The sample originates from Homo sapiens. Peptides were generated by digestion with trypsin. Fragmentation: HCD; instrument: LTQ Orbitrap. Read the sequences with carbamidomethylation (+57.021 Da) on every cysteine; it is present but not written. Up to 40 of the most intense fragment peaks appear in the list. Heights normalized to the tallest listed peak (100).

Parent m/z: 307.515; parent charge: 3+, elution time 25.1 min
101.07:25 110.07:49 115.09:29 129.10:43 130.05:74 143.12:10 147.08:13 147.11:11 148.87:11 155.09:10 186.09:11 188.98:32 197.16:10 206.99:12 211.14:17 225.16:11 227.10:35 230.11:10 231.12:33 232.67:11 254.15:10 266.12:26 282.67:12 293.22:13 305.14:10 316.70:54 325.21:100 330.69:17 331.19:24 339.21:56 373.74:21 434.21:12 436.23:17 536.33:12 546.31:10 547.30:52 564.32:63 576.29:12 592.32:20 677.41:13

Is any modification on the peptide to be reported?
Modifications to report: none.

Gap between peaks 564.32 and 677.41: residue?
The gap comes to 113.09. The residue that fits is leucine or isoleucine (L/I), residue mass 113.08.

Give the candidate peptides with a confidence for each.
KDLKNFR, 90%

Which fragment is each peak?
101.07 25 unassigned
110.07 49 unassigned
115.09 29 unassigned
129.10 43 unassigned
130.05 74 unassigned
143.12 10 unassigned
147.08 13 unassigned
147.11 11 unassigned
148.87 11 unassigned
155.09 10 unassigned
186.09 11 unassigned
188.98 32 unassigned
197.16 10 unassigned
206.99 12 unassigned
211.14 17 unassigned
225.16 11 unassigned
227.10 35 b2-NH3
230.11 10 unassigned
231.12 33 unassigned
232.67 11 unassigned
254.15 10 unassigned
266.12 26 unassigned
282.67 12 y4^2
293.22 13 unassigned
305.14 10 unassigned
316.70 54 unassigned
325.21 100 unassigned
330.69 17 y5-NH3^2
331.19 24 unassigned
339.21 56 y5^2
373.74 21 unassigned
434.21 12 unassigned
436.23 17 y3
536.33 12 unassigned
546.31 10 y4-H2O
547.30 52 y4-NH3
564.32 63 y4
576.29 12 unassigned
592.32 20 unassigned
677.41 13 y5